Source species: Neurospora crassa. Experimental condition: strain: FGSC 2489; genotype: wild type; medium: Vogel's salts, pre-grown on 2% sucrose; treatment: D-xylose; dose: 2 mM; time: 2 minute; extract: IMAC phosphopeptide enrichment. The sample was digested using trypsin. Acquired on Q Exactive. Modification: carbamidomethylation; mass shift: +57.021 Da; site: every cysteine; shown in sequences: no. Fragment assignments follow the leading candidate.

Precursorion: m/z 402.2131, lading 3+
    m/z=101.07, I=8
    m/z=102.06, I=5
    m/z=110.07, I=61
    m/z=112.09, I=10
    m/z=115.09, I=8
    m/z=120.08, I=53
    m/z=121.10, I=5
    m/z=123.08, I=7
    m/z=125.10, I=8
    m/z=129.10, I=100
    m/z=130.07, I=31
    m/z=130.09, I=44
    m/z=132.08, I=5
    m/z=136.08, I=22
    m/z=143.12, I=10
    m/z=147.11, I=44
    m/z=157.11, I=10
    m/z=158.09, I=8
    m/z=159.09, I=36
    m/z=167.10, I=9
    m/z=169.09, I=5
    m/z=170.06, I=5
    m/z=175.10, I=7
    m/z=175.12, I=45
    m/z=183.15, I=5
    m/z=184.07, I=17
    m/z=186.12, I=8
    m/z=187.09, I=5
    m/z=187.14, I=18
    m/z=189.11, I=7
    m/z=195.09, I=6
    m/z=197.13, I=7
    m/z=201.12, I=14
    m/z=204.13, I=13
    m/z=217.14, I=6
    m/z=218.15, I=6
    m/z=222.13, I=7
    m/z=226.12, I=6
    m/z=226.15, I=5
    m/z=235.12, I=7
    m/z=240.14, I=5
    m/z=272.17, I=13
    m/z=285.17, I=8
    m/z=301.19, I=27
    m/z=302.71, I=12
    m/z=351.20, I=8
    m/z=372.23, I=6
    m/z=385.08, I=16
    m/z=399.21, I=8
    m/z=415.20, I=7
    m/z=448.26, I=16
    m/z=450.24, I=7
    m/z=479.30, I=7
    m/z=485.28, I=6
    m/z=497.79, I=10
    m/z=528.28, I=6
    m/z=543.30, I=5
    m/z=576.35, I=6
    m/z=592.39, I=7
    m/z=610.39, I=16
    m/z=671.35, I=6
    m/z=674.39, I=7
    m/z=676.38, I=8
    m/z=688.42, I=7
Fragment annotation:
y1 +K 147.11
y4 +M[+15.9949]GV 450.24
b2 +RQ 285.17
b4 +WG 528.28
y1-H2O 129.10
y1-NH3 130.09
Imm-Q 101.07
Imm-R-NH3 112.09
Imm-W 159.09
Possible peptides:
  RQWGGGIM[+15.9949]GVK (fairly confident)
Modifications: oxidation on M8
Molecular formula: C52H85N17O14S
Calculated monoisotopic mass: 1203.6183 Da
Matched intensity: 29%
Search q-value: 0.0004
Protein's organism: Neurospora crassa